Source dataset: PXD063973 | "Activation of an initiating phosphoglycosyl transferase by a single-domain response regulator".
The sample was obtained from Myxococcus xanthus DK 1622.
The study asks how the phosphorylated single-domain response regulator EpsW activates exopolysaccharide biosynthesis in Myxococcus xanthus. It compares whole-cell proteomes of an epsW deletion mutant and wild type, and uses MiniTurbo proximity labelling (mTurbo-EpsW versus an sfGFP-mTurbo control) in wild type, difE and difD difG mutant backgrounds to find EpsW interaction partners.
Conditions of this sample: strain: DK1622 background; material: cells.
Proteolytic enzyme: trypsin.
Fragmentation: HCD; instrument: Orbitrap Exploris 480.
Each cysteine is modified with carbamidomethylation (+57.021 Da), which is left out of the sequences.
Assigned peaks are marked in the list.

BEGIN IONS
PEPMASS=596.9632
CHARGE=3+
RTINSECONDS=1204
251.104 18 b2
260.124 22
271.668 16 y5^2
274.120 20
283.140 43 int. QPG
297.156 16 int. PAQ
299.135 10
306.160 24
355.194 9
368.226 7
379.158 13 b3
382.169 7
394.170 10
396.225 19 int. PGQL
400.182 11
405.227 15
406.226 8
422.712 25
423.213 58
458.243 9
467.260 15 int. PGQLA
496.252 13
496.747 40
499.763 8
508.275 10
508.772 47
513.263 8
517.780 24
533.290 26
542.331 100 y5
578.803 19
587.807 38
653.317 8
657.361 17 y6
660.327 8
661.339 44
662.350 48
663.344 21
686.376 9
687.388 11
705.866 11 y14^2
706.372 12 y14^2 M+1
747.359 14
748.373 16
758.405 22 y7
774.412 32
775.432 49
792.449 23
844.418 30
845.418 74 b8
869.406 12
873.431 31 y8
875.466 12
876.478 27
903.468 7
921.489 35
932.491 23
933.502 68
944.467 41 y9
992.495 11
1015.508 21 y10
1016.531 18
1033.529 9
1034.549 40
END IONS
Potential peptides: {"SYQPGQLAADTDPAQVK": 0.99}
PTMs: none; Chemical formula: C77H121N21O28; Calculated monoisotopic mass: 1787.8690 Da; Explained intensity: 31%; Bonds covered: 8 of 16; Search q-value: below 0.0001; From protein: Uncharacterized protein (MXAN_5749, Q1D0D7); Residues: 167-183; Order not fixed by the main ion series: S1-Y2, P4-L7, P13-K17